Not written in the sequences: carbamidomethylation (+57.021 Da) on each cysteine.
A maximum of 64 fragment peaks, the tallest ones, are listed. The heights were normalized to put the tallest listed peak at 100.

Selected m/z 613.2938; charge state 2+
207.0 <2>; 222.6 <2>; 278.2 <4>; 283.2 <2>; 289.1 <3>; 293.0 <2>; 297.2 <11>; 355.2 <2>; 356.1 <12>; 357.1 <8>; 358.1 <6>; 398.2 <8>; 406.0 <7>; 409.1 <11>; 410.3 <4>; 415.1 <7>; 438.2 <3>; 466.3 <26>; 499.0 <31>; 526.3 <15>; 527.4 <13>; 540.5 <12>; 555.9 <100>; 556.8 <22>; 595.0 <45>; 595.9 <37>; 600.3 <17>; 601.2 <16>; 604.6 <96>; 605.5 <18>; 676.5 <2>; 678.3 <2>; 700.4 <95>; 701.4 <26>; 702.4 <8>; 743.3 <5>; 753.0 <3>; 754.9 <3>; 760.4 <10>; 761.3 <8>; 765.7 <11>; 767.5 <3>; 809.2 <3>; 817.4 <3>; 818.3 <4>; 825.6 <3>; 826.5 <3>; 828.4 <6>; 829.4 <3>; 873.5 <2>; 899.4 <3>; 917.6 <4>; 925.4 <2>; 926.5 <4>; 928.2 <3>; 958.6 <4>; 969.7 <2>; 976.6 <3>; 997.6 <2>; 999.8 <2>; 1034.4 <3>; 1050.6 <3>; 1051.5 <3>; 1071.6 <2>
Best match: DGGPAQPHGPHR
Match confidence: 0.99
Lower-ranked matches: none found
Formula: C51H76N20O16
Cleavages seen: 8 of 11
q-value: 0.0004
Precursor neutral mass: 1224.573 Da
Labelled peaks:
mz,ion
555.9,y11(2+)
604.6,precursor-H2O(2+)
700.4,y6
499.0,y9(2+)
701.4,y6 M+1
466.3,y4
526.3,b6
409.1,y3 or b9(2+)
760.4,b8
398.2,b5
828.4,y7
743.3,b8-NH3
817.4,b9
1034.4,b11-NH3
829.4,y7 M+1
1051.5,b11
899.4,y8

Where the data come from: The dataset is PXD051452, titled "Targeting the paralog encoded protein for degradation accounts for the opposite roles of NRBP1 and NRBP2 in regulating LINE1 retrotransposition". The sample was obtained from Homo sapiens. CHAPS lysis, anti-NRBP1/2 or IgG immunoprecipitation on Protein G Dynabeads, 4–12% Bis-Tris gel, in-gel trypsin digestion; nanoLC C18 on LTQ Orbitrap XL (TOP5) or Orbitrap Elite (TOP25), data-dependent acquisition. Conditions of this sample: strain: MCF-7; material: cells; extract: immunoprecipitate, in-gel trypsin digest. The protease here was trypsin. Fragment masses are of low resolution, good to about 0.5 m/z.